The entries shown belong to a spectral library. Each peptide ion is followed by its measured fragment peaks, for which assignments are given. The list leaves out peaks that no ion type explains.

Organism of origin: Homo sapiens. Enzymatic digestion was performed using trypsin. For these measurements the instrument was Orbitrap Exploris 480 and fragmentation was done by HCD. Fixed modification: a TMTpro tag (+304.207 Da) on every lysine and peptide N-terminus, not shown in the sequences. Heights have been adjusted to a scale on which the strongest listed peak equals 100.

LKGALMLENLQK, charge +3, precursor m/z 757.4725
  451.320 ... 100 [y1]
  305.215 ... 80 [intact tag]
  611.896 ... 66 [b6++]
  546.376 ... 61 [b5++]
  579.379 ... 44 [y2]
  418.299 ... 42 [b1]
  489.833 ... 41 [b4++]
  789.980 ... 29 [b9++]
  562.350 ... 24 [y2-NH3]
  692.462 ... 20 [y3]
  732.955 ... 19 [b8++]
  806.503 ... 19 [y4]
  390.304 ... 19 [a1]
  668.439 ... 18 [b7++]
  1091.741 ... 16 [b5]
  1048.633 ... 16 [y6]
  244.093 ... 15 [internal EN]
  561.369 ... 13 [y2-H2O]
  978.660 ... 13 [b4]
  454.314 ... 13 [b3++]
  1222.788 ... 11 [b6]
  907.618 ... 9 [b3]
  850.595 ... 9 [b2]
  846.516 ... 8 [b10++]
Match probability: 99%

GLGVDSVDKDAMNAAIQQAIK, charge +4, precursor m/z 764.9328
  451.320 ... 100 [y1]
  564.403 ... 52 [y2]
  833.468 ... 34 [b6]
  635.441 ... 33 [y3]
  305.215 ... 33 [intact tag]
  532.339 ... 22 [b3]
  797.950 ... 20 [b10++]
  746.430 ... 20 [b5]
  663.363 ... 18 [internal DKD]
  631.410 ... 17 [b4]
  1027.549 ... 17 [b15++ 13C]
  815.458 ... 16 [b6-H2O]
  991.529 ... 14 [b14++]
  956.010 ... 13 [b13++]
  898.990 ... 13 [b12++]
  1027.049 ... 11 [b15++]
  740.436 ... 11 [b9++]
  257.125 ... 11 [internal QQ]
  1047.564 ... 10 [b8]
  475.319 ... 10 [b2]
  874.533 ... 9 [y5-NH3]
  548.337 ... 8 [internal DK]
  186.087 ... 8 [internal NA]
  734.400 ... 7 [internal DKDA]
  317.128 ... 7 [internal AMN]
  242.150 ... 7 [internal IQ]
  158.093 ... 6 [internal NA-CO]
  745.486 ... 6 [y4-H2O]
Match probability: 99%